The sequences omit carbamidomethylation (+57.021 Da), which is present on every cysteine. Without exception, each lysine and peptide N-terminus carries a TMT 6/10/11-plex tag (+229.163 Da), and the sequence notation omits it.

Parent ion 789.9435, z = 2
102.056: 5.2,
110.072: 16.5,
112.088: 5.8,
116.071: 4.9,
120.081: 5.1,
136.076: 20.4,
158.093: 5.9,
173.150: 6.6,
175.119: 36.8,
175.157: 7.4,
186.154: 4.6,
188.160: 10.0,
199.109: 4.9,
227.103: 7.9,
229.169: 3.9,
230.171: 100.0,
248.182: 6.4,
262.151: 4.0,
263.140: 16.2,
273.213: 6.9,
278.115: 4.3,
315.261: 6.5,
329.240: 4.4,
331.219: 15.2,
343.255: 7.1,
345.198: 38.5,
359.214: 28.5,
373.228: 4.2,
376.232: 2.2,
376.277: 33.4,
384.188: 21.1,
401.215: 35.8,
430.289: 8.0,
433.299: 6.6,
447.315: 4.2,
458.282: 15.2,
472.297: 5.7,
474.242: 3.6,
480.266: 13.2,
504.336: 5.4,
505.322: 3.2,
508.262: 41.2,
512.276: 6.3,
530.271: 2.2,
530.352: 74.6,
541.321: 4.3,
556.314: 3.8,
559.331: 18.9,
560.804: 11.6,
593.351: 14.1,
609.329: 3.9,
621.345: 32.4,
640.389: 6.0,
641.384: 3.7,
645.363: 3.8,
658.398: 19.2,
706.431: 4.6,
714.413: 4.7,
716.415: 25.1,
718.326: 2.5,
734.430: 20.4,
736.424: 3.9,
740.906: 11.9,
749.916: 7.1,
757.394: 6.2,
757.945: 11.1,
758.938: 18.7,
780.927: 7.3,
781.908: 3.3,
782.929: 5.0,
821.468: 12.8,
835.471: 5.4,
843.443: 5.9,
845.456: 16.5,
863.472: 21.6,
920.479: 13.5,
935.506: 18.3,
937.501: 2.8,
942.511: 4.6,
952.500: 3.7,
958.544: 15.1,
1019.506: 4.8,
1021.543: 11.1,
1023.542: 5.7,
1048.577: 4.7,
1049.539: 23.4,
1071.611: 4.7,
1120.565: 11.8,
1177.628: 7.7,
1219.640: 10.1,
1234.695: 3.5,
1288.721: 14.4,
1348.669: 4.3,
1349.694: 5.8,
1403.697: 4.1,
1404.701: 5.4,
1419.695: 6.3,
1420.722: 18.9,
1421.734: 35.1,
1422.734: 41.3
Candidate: DYILEGEPGK (prob. 99%)
Elemental formula: C66[13C]8H117N13[15N]2O22
Calculated mass: 1577.8707 Da
Precursor error: +1.1 ppm
Bonds covered: 8 of 9
Source protein: Signal recognition particle subunit SRP68 (SRP68, Q9UHB9)
Protein's organism: Homo sapiens
Measured neutral mass: 1577.872 Da
Fragment annotation: 102.056: imm E; 136.076: imm Y; 230.171: tag ion; 345.198: b1; 376.277: y1; 433.299: y2; 480.266: a2; 508.262: b2; 530.352: y3; 593.351: a3; 609.329: y9-NH3++; 621.345: b3; 641.384: y4-H2O; 706.431: a4; 716.415: y5; 734.430: b4; 845.456: y6; 863.472: b5; 958.544: y7; 1021.543: a7; 1049.539: b7; 1234.695: y9

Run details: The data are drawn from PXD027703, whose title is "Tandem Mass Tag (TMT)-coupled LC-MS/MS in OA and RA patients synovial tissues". The sample is from Homo sapiens. The sample: run type: fraction series; material: synovial tissue; mixed groups: rheumatoid arthritis pools and osteoarthritis pools; extract: high pH reversed-phase peptide fraction. Proteolysis was carried out with trypsin. The instrument in this experiment was Q Exactive; ions were fragmented by HCD.